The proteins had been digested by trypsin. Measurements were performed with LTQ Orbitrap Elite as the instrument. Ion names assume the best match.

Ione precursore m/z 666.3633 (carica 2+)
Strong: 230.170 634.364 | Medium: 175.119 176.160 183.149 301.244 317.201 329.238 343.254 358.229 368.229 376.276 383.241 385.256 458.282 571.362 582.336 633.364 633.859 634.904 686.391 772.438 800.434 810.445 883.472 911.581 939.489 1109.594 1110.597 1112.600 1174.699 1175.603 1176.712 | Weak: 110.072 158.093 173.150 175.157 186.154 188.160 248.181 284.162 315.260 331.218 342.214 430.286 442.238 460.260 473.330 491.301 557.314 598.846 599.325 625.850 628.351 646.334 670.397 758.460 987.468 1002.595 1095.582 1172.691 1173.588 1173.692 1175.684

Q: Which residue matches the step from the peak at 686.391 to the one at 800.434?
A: Here the gap is 114.043, a match for asparagine (N) with its residue mass of 114.043.

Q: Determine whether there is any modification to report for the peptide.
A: Yes. Modification list: a TMT 6/10/11-plex tag on the N-terminus and oxidation on M6.

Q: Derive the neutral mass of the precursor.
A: It comes to 1330.712 Da, via (m/z − 1.00728) × 2.

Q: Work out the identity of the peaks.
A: 175.119 -> y1, 385.256 -> y3, 646.334 -> y5, 329.238 -> b1, 458.282 -> b2, 571.362 -> b3, 686.391 -> b4, 800.434 -> b5, 158.093 -> y1-NH3, 368.229 -> y3-NH3, 582.336 -> y5-CH4SO, 810.445 -> y7-CH4SO, 939.489 -> y8-CH4SO, 883.472 -> b6-CH4SO, 301.244 -> a1, 430.286 -> a2, 772.438 -> a5, 634.364 -> p-CH4SO(2+), 230.170 -> tag ion

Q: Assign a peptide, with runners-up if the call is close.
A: (tmt)-VELDNM(ox)PLR
Reliability: near certain

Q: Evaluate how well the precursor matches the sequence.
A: m/z (calc) = 666.3632; error = +0.2 ppm.

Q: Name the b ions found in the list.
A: b1, b2, b3, b4 and b5.

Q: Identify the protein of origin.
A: Non-POU domain-containing octamer-binding protein (Nono, Q5FVM4), residues 132 to 140.

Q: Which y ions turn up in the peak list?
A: y1, y3 and y5.